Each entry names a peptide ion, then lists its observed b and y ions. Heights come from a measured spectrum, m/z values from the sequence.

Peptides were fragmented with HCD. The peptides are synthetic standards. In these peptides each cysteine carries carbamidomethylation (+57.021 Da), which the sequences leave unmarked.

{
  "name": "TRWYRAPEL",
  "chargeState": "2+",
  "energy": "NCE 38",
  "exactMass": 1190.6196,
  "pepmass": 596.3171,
  "mz": [132.102, 258.156, 261.145, 358.197, 374.703, 382.204, 417.722, 429.234, 444.235, 466.248, 530.770, 545.793, 585.336, 607.299, 748.399, 763.400, 934.478],
  "intensity": [136, 288, 39, 398, 14, 707, 108, 80, 106, 52, 318, 153, 161, 188, 426, 30, 1000],
  "assignment": ["y1", "b2", "y2", "y3", "y6²⁺", "b5²⁺", "b6²⁺", "y4", "b3", "b7²⁺", "b8²⁺", "y8²⁺", "y5", "b4", "y6", "b5", "y7"]
}

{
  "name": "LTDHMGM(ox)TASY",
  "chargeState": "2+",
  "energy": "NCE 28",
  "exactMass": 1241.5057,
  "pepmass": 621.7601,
  "mz": [182.081, 215.139, 269.113, 340.150, 401.665, 441.198, 452.189, 467.225, 487.707, 531.223, 598.265, 645.255, 655.287, 802.322, 903.370, 974.407, 1028.381, 1061.439, 1129.429],
  "intensity": [639, 46, 1000, 43, 66, 25, 184, 61, 81, 190, 111, 20, 69, 272, 250, 549, 29, 245, 24],
  "assignment": ["y1", "b2", "y2", "y3", "b7²⁺", "y4", "b8²⁺", "b4", "b9²⁺", "b10²⁺", "b5", "y6", "b6", "b7", "b8", "b9", "y9", "b10", "y10"]
}

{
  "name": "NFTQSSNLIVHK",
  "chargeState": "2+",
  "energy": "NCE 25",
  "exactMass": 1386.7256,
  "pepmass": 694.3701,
  "mz": [147.113, 262.119, 284.172, 363.166, 383.240, 491.225, 496.324, 513.291, 563.814, 578.257, 609.408, 621.317, 637.349, 723.451, 810.483, 892.416, 897.515, 1005.500, 1025.574, 1104.568, 1126.621, 1241.627],
  "intensity": [104, 615, 341, 207, 288, 61, 142, 81, 833, 58, 45, 25, 249, 90, 257, 93, 733, 56, 555, 72, 1000, 101],
  "assignment": ["y1", "b2", "y2", "b3", "y3", "b4", "y4", "y9²⁺", "y10²⁺", "b5", "y5", "b11²⁺", "y11²⁺", "y6", "y7", "b8", "y8", "b9", "y9", "b10", "y10", "b11"]
}

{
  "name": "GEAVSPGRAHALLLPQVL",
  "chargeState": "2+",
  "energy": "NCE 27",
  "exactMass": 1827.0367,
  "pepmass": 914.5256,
  "mz": [132.102, 258.108, 357.177, 359.229, 444.209, 456.282, 517.262, 569.366, 573.804, 630.346, 686.888, 692.925, 735.415, 736.441, 795.534, 799.444, 821.494, 825.421, 848.978, 962.480, 1033.517, 1146.601, 1259.686, 1372.770, 1384.842, 1471.874],
  "intensity": [6, 40, 26, 11, 16, 1000, 33, 175, 92, 259, 335, 44, 40, 41, 12, 303, 15, 31, 420, 45, 49, 88, 182, 856, 38, 29],
  "assignment": ["y1", "b3", "b4", "y3", "b5", "y4", "b11²⁺", "y5", "b12²⁺", "b13²⁺", "b14²⁺", "y13²⁺", "b15²⁺", "y14²⁺", "y7", "b16²⁺", "y16²⁺", "b9", "b17²⁺", "b10", "b11", "b12", "b13", "b14", "y13", "y14"]
}

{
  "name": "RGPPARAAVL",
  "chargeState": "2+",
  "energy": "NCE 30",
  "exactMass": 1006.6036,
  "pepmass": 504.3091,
  "mz": [132.102, 214.130, 231.170, 318.190, 353.709, 389.228, 397.748, 438.762, 479.272, 697.436, 794.488, 851.510],
  "intensity": [240, 267, 280, 537, 157, 314, 283, 786, 79, 203, 646, 1000],
  "assignment": ["y1", "b2", "y2", "b6²⁺", "b7²⁺", "b8²⁺", "y8²⁺", "b9²⁺", "b5", "y7", "y8", "y9"]
}

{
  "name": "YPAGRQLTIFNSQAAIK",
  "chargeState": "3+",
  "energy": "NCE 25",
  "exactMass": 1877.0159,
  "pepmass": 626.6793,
  "mz": [147.113, 261.123, 393.716, 402.271, 439.740, 444.240, 496.282, 500.782, 530.330, 574.317, 617.362, 631.338, 731.405, 773.939, 786.426, 809.457, 857.984, 878.473, 887.473, 991.557, 1000.557],
  "intensity": [152, 144, 51, 36, 200, 311, 99, 289, 39, 117, 291, 146, 618, 217, 45, 1000, 760, 854, 235, 199, 247],
  "assignment": ["y1", "b2", "b7²⁺", "y4", "y8²⁺", "b8²⁺", "y9²⁺", "b9²⁺", "y5", "b10²⁺", "y6", "b11²⁺", "y7", "y14²⁺", "b7", "y15²⁺", "y16²⁺", "y8", "b8", "y9", "b9"]
}

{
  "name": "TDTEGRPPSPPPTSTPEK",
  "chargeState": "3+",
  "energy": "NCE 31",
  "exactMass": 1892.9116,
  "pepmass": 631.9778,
  "mz": [147.113, 217.082, 318.130, 373.208, 428.724, 477.251, 561.288, 724.381, 759.388, 788.902, 839.426, 856.441, 896.939, 941.432, 953.494],
  "intensity": [160, 497, 80, 234, 156, 585, 126, 533, 176, 422, 1000, 329, 163, 258, 146],
  "assignment": ["y1", "b2", "b3", "y3", "y8²⁺", "y9²⁺", "y5", "y14²⁺", "y7", "y15²⁺", "y16²⁺", "y8", "y17²⁺", "b9", "y9"]
}

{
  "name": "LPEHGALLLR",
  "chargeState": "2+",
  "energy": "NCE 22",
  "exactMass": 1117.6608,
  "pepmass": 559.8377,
  "mz": [175.119, 211.144, 288.203, 340.187, 390.248, 401.287, 454.769, 477.246, 503.296, 514.371, 534.267, 585.408, 605.304, 642.430, 718.388, 779.489, 831.472, 908.531, 944.556, 1005.584],
  "intensity": [49, 77, 18, 78, 198, 20, 225, 91, 1000, 27, 22, 31, 15, 209, 11, 106, 17, 103, 22, 19],
  "assignment": ["y1", "b2", "y2", "b3", "y7²⁺", "y3", "y8²⁺", "b4", "y9²⁺", "y4", "b5", "y5", "b6", "y6", "b7", "y7", "b8", "y8", "b9", "y9"]
}

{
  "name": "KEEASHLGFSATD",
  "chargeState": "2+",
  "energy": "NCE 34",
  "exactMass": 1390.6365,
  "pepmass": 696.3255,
  "mz": [134.045, 235.092, 258.145, 306.130, 341.661, 387.187, 393.162, 398.203, 426.714, 458.225, 500.248, 540.230, 543.764, 545.257, 579.283, 597.251, 629.807, 682.315, 710.336, 795.400, 847.394, 852.421, 934.427, 999.489, 1005.464, 1086.521, 1157.559, 1263.549],
  "intensity": [160, 1000, 111, 67, 258, 103, 39, 166, 588, 62, 289, 22, 421, 84, 195, 24, 93, 448, 48, 266, 54, 164, 50, 142, 37, 88, 121, 71],
  "assignment": ["y1", "y2", "b2", "y3", "b6²⁺", "b3", "y4", "b7²⁺", "b8²⁺", "b4", "b9²⁺", "y5", "b10²⁺", "b5", "b11²⁺", "y6", "b12²⁺", "b6", "y7", "b7", "y8", "b8", "y9", "b9", "y10", "b10", "b11", "y12"]
}

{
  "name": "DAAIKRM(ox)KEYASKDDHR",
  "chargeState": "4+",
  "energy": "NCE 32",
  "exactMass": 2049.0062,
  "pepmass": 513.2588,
  "mz": [156.593, 175.119, 187.071, 214.106, 258.108, 271.620, 312.178, 335.667, 379.183, 427.205, 496.233, 503.601, 517.916, 530.284, 541.943, 542.232, 560.614, 560.755, 580.286, 598.309, 621.988, 645.667, 647.335, 670.327, 690.851, 757.359, 828.396],
  "intensity": [71, 228, 408, 75, 286, 115, 1000, 71, 60, 111, 97, 58, 52, 58, 151, 356, 168, 75, 312, 332, 492, 47, 89, 70, 117, 67, 48],
  "assignment": ["y2²⁺", "y1", "b2", "y3²⁺", "b3", "y4²⁺", "y2", "y5²⁺", "y6²⁺", "y3", "y8²⁺", "b13³⁺", "y12³⁺", "b9²⁺", "b14³⁺", "y4", "y13³⁺", "y9²⁺", "b15³⁺", "y14³⁺", "y15³⁺", "y16³⁺", "b11²⁺", "y5", "b12²⁺", "y6", "y7"]
}